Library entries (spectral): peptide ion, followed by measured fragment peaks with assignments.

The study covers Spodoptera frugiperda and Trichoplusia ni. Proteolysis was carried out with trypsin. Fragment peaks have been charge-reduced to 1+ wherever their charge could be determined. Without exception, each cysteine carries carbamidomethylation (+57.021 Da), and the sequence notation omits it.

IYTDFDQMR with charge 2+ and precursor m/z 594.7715
(110.0716,5)
(119.0495,2)
(120.0811,7) = immonium F
(129.1026,2)
(136.0759,100) = immonium Y
(158.0925,4) = y1-NH3+
(175.1192,16) = y1+
(185.1288,2)
(192.1020,3)
(201.1236,2)
(217.0819,3) = internal TD
(237.1232,3) = internal YT-CO
(244.0931,2) = internal DQ
(249.1599,45) = a2+
(255.1457,2)
(263.1028,3) = internal DF
(265.1186,3) = internal YT
(277.1548,10) = b2+
(289.1329,2) = y2-NH3+
(299.1400,5)
(306.1595,3) = y2+
(391.1623,2) = internal FDQ
(399.1804,2)
(416.2079,2) = y3-H2O+
(417.1914,3) = y3-NH3+
(434.2187,29) = y3+
(532.2196,2) = y4-NH3+
(549.2448,7) = y4+
(635.3137,3)
(679.2862,2) = y5-NH3+
(696.3132,34) = y5+
(748.3998,3)
(811.3400,16) = y6+
(863.4263,5)
(868.3607,4)
(895.3672,2) = y7-NH3+
(912.3878,48) = y7+
(922.3708,8)
(1057.4384,8) = y8-H2O+
(1075.4521,15) = y8+
Probability: 99%

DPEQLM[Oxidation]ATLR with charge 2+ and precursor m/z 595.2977
(110.0717,93)
(120.0811,16)
(129.1026,15)
(136.0759,27)
(147.1129,12)
(169.1337,30)
(175.1192,60) = y1+
(185.0922,50) = a2+
(195.0761,12) = b2-H2O+
(196.1447,15)
(197.1287,31)
(199.1080,11)
(213.0871,34) = b2+
(227.1027,14)
(235.1194,42)
(304.1617,100) = y5++
(310.2119,12)
(316.1772,49)
(324.1191,10) = b3-H2O+
(342.1295,23) = b3+
(355.1614,12) = internal PEQ
(389.2505,10) = y3+
(460.2880,23) = y4+
(543.3264,31) = y5-CH4SO+
(607.3239,20) = y5+
(631.3412,11)
(656.4097,39) = y6-CH4SO+
(720.4079,20) = y6+
(744.4263,18)
(784.4680,38) = y7-CH4SO+
(848.4670,19) = y7+
(857.5106,33)
(869.5256,19)
(895.4967,13)
(913.5117,23) = y8-CH4SO+
(956.5779,19)
(977.5063,11) = y8+
(1053.6324,31)
(1172.6826,26)
(1189.5468,10)
Probability: 99%

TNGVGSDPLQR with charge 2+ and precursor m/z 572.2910
(110.0717,7)
(120.0811,1)
(129.0661,3)
(129.1025,7)
(130.0865,2)
(133.0432,2)
(136.0758,4)
(147.1129,4)
(155.0816,2)
(158.0925,2) = y1-NH3+
(169.0972,3)
(172.0717,2)
(174.0552,1)
(175.1191,18) = y1+
(183.0554,2)
(185.0919,1)
(199.0713,2) = b2-NH3+
(204.1344,2)
(213.0871,2)
(216.0980,6) = b2+
(226.1186,2)
(255.1090,2) = b3-H2O+
(271.1757,3)
(273.1193,9) = b3+
(282.1811,2)
(284.1239,3)
(309.1556,3)
(326.1824,1)
(327.1660,4)
(359.1934,3)
(439.2679,5)
(456.2932,100)
(496.2911,2) = y4-NH3+
(513.3149,26) = y4+
(553.3111,1)
(554.2996,3)
(586.2943,1)
(772.3951,11) = y7+
(871.4648,1) = y8+
(928.4848,4) = y9+
Probability: 99%

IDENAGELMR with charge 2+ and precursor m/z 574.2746
(110.0716,71)
(115.0869,16)
(120.0810,48)
(129.0659,15) = internal AG
(129.1024,76)
(130.0865,29)
(136.0757,37)
(147.1128,45)
(157.1334,14)
(158.0924,23) = y1-NH3+
(173.1286,31)
(175.1192,100) = y1+
(182.1289,25)
(183.0555,29)
(183.1130,57)
(183.1486,21)
(185.0923,19)
(197.1285,24)
(200.1393,25)
(201.1234,83) = a2+
(215.1387,15)
(217.0820,16) = internal DE-CO
(229.1182,55) = b2+
(232.1404,40)
(244.1651,15)
(245.0766,19) = internal DE
(260.1971,15)
(267.1148,14)
(270.1452,23)
(288.1563,20)
(298.1391,15)
(316.1498,23)
(419.2439,32) = y3+
(430.2307,14)
(605.3076,65) = y5+
(676.3378,68)
(790.3888,54) = y7+
(902.4109,14) = y8-NH3+
(919.4336,60) = y8+
(1034.4565,72) = y9+
Probability: 99%

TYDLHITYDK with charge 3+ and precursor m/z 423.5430
(110.0716,100) = immonium H
(120.0810,15)
(129.1024,65) = y1-H2O+
(130.0864,55) = y1-NH3+
(136.0757,96) = immonium Y
(143.1179,14)
(147.1128,68) = y1+
(159.0919,15)
(171.1128,18)
(175.1190,23)
(183.1128,18)
(200.1394,39)
(201.1234,73)
(215.1390,14) = internal IT
(220.1191,13)
(221.1036,18)
(223.1553,24) = internal LH-CO
(237.1233,94) = a2+
(249.0982,23)
(251.1504,43) = internal LH
(262.1396,39) = y2+
(276.1553,13)
(279.0973,15) = internal YD
(333.1915,55)
(366.1770,40) = internal DLH
(425.2029,16) = y3+
(489.2824,13)
(520.2800,19)
(526.2505,37) = y4+
(529.2404,13) = internal YDLH
(560.3195,26)
(585.2997,23)
(619.3469,18)
(639.3344,27) = y5+
(675.3457,17)
(704.3961,15)
(732.3649,53)
(743.3732,20) = b6+
(775.4056,60)
(776.3929,42) = y6+
Probability: 99%